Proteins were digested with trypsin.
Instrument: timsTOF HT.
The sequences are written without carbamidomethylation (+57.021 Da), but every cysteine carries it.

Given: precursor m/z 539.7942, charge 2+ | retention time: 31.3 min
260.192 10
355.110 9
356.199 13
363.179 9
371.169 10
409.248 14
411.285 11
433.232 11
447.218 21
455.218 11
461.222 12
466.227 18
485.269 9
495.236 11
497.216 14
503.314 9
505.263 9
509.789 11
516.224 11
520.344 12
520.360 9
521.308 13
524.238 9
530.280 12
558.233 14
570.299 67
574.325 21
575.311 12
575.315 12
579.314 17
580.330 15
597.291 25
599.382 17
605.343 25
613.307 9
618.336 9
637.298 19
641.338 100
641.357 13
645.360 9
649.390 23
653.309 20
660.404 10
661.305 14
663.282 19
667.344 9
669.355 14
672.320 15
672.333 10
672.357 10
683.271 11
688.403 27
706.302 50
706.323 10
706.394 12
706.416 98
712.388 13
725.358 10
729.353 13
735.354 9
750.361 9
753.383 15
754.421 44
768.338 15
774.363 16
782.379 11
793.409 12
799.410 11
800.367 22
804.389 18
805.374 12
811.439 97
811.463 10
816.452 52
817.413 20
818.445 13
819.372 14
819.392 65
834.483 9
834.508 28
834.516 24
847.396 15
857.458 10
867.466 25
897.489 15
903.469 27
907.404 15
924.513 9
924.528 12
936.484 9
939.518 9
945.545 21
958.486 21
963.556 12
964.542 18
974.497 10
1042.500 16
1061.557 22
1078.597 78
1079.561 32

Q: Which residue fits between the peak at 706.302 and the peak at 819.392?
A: A difference of 113.090 is observed; it matches leucine or isoleucine (L/I), residue mass 113.084.

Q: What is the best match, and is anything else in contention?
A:
#1 DEKGEFLIK [99%]

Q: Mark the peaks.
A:
260.192	y2+
409.248	y7-NH3++
503.314	y4-NH3+
520.344	y4+
649.390	y5+
688.403	y6-H2O+
706.302	b6+
706.416	y6+
819.392	b7+
834.508	y7+
945.545	y8-H2O+
963.556	y8+

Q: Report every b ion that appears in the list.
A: b6 and b7.

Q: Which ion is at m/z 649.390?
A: The peak at m/z 649.390 is the ion y5+, which here means the last 5 residues (EFLIK), charge 1+.

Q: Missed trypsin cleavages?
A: Missed after K3; count 1.

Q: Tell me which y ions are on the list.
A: y2, y4, y5, y6, y7 and y8.